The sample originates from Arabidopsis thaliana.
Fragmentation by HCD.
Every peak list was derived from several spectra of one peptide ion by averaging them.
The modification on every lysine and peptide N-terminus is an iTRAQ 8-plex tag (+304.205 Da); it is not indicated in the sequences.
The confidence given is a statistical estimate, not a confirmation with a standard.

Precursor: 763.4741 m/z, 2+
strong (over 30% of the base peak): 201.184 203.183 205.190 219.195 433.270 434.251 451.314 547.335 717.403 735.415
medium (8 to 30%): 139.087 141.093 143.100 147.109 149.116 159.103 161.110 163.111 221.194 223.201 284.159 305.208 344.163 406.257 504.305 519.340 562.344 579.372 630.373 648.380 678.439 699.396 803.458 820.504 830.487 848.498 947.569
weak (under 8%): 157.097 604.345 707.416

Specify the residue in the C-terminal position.
That is lysine (K).

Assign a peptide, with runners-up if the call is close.
ELTSLVQK (99%)

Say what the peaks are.
305.208 = tag ion; 406.257 = a1; 434.251 = b1; 451.314 = y1; 519.340 = a2; 547.335 = b2; 562.344 = y2-17; 579.372 = y2; 630.373 = b3-18; 648.380 = b3; 678.439 = y3; 707.416 = a4; 717.403 = b4-18; 735.415 = b4; 820.504 = a5; 830.487 = b5-18; 848.498 = b5; 947.569 = b6

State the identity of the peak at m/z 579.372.
The peak at m/z 579.372 belongs to y2, i.e. the last 2 residues (QK), charge 1+.